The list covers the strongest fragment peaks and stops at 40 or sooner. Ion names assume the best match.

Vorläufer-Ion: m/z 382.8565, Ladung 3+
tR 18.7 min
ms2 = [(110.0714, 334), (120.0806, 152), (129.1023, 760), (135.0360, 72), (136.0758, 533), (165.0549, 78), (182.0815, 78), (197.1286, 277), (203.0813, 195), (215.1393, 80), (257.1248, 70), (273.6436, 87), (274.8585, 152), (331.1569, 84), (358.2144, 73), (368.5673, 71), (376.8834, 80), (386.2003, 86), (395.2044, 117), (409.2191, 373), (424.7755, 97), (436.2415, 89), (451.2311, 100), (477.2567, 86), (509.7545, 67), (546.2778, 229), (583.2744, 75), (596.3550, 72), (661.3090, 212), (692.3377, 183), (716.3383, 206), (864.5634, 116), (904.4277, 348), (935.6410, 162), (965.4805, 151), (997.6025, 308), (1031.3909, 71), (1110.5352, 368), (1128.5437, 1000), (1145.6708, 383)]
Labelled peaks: 110.0714 (imm H); 136.0758 (imm Y); 182.0815 (y1); 215.1393 (a2); 273.6436 (y4++); 331.1569 (y5++); 386.2003 (y6-H2O++); 395.2044 (y6++); 409.2191 (y3); 546.2778 (y4); 583.2744 (b5-H2O); 661.3090 (y5); 904.4277 (y7); 965.4805 (b8)
Hits:
#1 ELDKDHARY (near certain)
PTMs: none | Molecular formula: C49H75N15O17 | Theoretical neutral mass: 1145.5465 Da | Precursor mass error: +1.0 ppm | Share of listed intensity explained: 35% | Bond coverage: 6 of 8 | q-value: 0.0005 | Precursor neutral mass: 1145.548 Da | Residues the ladder does not order: E1-L2, A7-R8

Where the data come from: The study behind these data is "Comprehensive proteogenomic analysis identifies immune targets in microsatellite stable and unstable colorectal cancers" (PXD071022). Source species: Homo sapiens. HLA class I immunopeptidomics of primary colorectal tumours was combined with matched RNA-seq. The aim was to find tumour-associated and aberrantly expressed tumour-specific antigens, and to test whether microsatellite-stable tumours are antigen poor compared with microsatellite-unstable ones. Each tumour gave one immunoprecipitation, injected twice. The peptides went into the measurement without being digested by a protease. The instrument in this experiment was Orbitrap Ascend.